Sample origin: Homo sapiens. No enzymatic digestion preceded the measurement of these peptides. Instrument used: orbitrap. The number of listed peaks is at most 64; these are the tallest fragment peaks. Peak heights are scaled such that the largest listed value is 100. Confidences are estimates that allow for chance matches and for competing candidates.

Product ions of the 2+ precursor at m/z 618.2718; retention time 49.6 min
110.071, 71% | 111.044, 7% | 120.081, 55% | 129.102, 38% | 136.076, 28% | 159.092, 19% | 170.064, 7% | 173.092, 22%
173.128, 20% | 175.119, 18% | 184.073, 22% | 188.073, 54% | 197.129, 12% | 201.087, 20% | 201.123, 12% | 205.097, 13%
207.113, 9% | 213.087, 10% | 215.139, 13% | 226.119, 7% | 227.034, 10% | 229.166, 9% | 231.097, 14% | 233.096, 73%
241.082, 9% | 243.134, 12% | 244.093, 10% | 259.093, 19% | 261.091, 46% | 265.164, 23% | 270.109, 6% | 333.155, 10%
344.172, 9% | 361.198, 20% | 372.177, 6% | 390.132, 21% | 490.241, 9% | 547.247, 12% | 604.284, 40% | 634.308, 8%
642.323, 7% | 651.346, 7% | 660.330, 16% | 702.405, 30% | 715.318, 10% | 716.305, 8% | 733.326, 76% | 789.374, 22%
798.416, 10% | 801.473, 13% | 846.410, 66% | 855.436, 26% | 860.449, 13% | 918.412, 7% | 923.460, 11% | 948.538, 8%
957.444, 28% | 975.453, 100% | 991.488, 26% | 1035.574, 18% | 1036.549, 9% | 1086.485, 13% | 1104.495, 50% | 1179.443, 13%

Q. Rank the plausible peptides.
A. MEELENERW (high, 99%)

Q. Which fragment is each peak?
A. 159.092 Imm-W, 205.097 y1+, 215.139 internal EL-CO, 231.097 internal EE-CO, 233.096 a2+, 241.082 internal EE-H2O, 243.134 internal EL, 244.093 internal EN, 259.093 internal EE, 261.091 b2+, 344.172 y2-NH3+, 361.198 y2+, 372.177 internal EEL, 390.132 b3+, 490.241 y3+, 604.284 y4+, 715.318 y5-H2O+, 716.305 y5-NH3+, 733.326 y5+, 846.410 y6+, 957.444 y7-H2O+, 975.453 y7+, 1086.485 y8-H2O+, 1104.495 y8+
Probably co-isolated: AESFVNVKRW (2+, m/z 618.33): 201.087 b2+, 702.405 y5+, 801.473 y6+, 948.538 y7+, 1035.574 y8+